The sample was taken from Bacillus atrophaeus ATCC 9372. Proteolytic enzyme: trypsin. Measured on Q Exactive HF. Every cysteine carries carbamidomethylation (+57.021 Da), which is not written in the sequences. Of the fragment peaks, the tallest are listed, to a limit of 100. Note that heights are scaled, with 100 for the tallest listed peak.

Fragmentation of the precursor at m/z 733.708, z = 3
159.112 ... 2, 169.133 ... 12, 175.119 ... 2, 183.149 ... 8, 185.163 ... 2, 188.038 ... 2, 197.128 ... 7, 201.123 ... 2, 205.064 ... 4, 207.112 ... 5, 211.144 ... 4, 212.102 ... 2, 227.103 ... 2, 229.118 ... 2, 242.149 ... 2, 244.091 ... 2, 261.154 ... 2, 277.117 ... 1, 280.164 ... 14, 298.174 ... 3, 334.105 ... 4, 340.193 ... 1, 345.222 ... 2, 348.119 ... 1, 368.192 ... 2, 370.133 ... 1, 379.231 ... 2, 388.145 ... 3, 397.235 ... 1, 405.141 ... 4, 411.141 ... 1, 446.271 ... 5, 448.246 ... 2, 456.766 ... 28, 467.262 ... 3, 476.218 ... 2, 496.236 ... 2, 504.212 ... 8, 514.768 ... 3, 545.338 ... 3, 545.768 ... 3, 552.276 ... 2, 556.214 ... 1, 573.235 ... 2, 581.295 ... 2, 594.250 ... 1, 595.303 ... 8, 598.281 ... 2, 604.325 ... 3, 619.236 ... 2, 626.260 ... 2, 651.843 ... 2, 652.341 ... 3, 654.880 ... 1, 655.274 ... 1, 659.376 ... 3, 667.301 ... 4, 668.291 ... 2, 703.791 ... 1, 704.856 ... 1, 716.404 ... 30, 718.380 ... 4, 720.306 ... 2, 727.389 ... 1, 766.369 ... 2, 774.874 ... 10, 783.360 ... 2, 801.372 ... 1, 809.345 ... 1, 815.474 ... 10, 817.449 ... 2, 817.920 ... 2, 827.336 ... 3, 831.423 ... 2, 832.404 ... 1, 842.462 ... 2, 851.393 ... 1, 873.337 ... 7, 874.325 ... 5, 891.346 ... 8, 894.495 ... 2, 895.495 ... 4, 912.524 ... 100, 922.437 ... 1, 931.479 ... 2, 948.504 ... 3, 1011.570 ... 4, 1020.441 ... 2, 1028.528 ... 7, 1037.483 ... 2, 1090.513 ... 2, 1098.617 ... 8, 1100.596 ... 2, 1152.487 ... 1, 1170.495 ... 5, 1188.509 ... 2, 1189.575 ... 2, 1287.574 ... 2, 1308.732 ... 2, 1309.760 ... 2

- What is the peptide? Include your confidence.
  GM[+15.9949]EAVDQGSPISVPVGNVTLGR [99%]

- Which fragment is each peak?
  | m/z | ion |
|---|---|
| 175.119 | y1 |
| 345.222 | y3 |
| 446.271 | y4 |
| 545.338 | y5 |
| 659.376 | y6 |
| 716.404 | y7 |
| 815.474 | y8 |
| 912.524 | y9 |
| 456.766 | y9^2 |
| 1098.617 | y11 |
| 654.880 | y13^2 |
| 205.064 | b2 |
| 334.105 | b3 |
| 405.141 | b4 |
| 504.212 | b5 |
| 619.236 | b6 |
| 891.346 | b9 |
| 1188.509 | b12 |
| 1287.574 | b13 |
| 895.495 | y9-NH3 |
| 448.246 | y9-NH3^2 |
| 873.337 | b9-H2O |
| 874.325 | b9-NH3 |
| 1037.483 | b11-CH4SO |
| 1170.495 | b12-H2O |
| 476.218 | a5 |
| 169.133 | internal VP-CO |
| 183.149 | internal PI-CO |
| 197.128 | internal VP |
| 201.123 | internal IS |
| 211.144 | internal PI |
| 244.091 | internal DQ |
| 280.164 | internal SPI-H2O |
| 298.174 | internal SPI |
| 348.119 | internal M[+15.9949]EA |
| 368.192 | internal PVGN |
| 388.145 | internal DQGS |
| 467.262 | internal PVGNV |

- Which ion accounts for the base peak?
  m/z 912.524 = y9; the last 9 residues (PVGNVTLGR), charge 1+.

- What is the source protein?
  ATP synthase subunit beta (atpD, A0ABM5M1Y4), residues 73 to 94.